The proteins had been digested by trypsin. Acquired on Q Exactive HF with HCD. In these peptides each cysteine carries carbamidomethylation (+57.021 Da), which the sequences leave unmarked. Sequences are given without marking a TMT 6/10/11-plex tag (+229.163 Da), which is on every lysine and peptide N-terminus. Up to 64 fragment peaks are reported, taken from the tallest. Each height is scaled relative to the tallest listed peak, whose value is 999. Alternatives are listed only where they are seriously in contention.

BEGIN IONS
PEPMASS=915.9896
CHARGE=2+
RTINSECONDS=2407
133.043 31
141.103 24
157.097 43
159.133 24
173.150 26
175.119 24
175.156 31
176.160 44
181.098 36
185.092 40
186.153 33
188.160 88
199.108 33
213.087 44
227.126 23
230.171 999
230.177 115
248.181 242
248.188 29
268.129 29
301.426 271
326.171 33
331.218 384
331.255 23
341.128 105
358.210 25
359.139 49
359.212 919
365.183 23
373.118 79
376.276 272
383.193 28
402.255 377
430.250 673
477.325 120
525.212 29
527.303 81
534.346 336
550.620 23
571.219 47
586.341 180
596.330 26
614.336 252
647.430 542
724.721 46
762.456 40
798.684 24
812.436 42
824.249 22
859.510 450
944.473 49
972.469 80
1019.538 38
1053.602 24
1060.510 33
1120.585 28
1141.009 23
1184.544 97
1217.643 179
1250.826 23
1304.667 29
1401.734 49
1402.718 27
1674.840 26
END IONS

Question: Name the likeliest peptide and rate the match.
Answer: EAPSPTCPDLGTK (confidence 0.99)

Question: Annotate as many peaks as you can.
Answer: 376.276 (y1+); 477.325 (y2+); 534.346 (y3+); 647.430 (y4+); 762.456 (y5+); 859.510 (y6+); 1019.538 (y7+); 1120.585 (y8+); 1217.643 (y9+); 1304.667 (y10+); 1401.734 (y11+); 359.212 (b1+); 430.250 (b2+); 527.303 (b3+); 614.336 (b4+); 812.436 (b6+); 972.469 (b7+); 1184.544 (b9+); 596.330 (b4-H2O+); 331.218 (a1+); 402.255 (a2+); 586.341 (a4+); 944.473 (a7+); 157.097 (internal-PS-CO); 181.098 (internal-PT-H2O); 185.092 (internal-PS); 199.108 (internal-PT); 213.087 (internal-PD); 326.171 (internal-PDL); 341.128 (internal-PTC-H2O); 359.139 (internal-PTC); 373.118 (internal-CPD); 383.193 (internal-PSPT); 571.219 (internal-PTCPD); 133.043 (imm(C(cam))); 230.171 (intact tag)

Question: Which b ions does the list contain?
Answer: b1, b2, b3, b4, b6, b7 and b9.